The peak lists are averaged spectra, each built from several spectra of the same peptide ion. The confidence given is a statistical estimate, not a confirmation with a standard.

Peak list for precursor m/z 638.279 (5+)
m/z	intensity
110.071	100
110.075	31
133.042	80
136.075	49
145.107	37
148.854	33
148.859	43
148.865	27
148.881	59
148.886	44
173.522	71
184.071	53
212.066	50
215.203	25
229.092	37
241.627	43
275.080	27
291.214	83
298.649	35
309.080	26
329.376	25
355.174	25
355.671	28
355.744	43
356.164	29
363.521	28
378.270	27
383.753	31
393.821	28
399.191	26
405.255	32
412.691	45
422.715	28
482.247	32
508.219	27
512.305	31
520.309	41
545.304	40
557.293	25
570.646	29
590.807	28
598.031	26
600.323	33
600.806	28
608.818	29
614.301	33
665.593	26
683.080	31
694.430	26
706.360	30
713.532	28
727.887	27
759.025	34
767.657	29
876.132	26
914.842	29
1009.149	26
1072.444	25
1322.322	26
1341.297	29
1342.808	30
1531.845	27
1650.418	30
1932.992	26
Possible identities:
  [iTRAQ4plex]-EAHNNNC[Carbamidomethyl]NNC[Carbamidomethyl]NNC[Carbamidomethyl]NNC[Carbamidomethyl]NNTFK[iTRAQ4plex]K[iTRAQ4plex], highly likely
Mods: an iTRAQ 4-plex tag on the N-terminus, carbamidomethylation on C7, carbamidomethylation on C10, carbamidomethylation on C13, carbamidomethylation on C16, an iTRAQ 4-plex tag on K21 and an iTRAQ 4-plex tag on K22
Formula: C115[13C]9H195N44[15N]3O44S4
Share of listed intensity explained: 27%
Bonds covered: 8 of 21
Stretches of unproven order: E1-H3, C7-N15, N17-T19, F20-K21
Peaks accounted for: 110.07 (imm(H)), 291.21 (y1), 133.04 (imm(C(cam))), 412.69 (b6^2+), 355.74 (y3^2+), 241.63 (b3^2+), 520.31 (y6^2+), 145.11 (cleaved tag), 298.65 (b4^2+), 600.32 (y7^2+), 482.25 (b3), 355.67 (b5^2+)

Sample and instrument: Sample origin: Plasmodium falciparum. Fragmentation was carried out by HCD.